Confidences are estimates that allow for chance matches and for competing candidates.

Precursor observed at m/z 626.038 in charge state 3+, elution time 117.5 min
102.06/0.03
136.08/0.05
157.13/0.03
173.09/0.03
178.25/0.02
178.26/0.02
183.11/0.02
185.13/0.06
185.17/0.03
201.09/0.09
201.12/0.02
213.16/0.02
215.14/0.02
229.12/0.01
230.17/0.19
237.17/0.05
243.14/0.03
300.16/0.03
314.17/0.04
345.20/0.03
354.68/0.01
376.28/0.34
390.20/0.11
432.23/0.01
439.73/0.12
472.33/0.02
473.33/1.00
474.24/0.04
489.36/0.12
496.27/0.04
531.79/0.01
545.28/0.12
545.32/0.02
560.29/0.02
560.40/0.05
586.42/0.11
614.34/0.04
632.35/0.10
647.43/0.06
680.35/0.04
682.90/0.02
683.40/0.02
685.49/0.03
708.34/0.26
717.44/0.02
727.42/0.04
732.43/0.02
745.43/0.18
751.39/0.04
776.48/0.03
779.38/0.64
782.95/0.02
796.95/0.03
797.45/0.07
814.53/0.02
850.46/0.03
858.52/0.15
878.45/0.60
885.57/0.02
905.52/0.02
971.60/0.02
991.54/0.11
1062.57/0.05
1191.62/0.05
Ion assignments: 473.33: y2, 779.38: b5, 878.45: b6, 376.28: y1, 708.34: b4, 230.17: tag ion, 545.28: b3, 991.54: b7, 586.42: y3, 201.09: EA internal, 185.13: LA internal, 237.17: y2²⁺, 1062.57: b8, 136.08: immonium Y, 1191.62: b9, 314.17: LAE internal, 680.35: a4, 474.24: b2, 751.39: a5, 157.13: LA-CO internal, 850.46: a6, 345.20: b1, 102.06: immonium E, 300.16: AEV internal, 185.17: VL-CO internal, 685.49: y4, 173.09: EA-CO internal, 814.53: y5, 201.12: EV-CO internal, 213.16: VL internal, 885.57: y6, 229.12: EV internal
Top hit: [+229.1629]-DEAYAVLAEVIPK[+229.1629]
Confidence in the match: 99%
Modifications: a TMT 6/10/11-plex tag on the N-terminus and a TMT 6/10/11-plex tag on K13 | Monoisotopic mass: 1875.0759 Da | Explained intensity: 74% | Bond coverage: 12 of 12 | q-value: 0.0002 | Source protein: VanW family protein (Dhaf_3060, B8G022) | Residues: 54-66 | Precursor neutral mass: 1875.092 Da

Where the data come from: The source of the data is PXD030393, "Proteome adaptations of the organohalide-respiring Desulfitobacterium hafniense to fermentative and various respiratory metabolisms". The analysed material came from Desulfitobacterium hafniense DCB-2. Conditions of this sample: strain: DCB-2; material: cells; extract: OFF-Gel peptide fraction; fraction: 01. Protease used: trypsin. MS2 spectra: HCD, acquired on Orbitrap Fusion Lumos.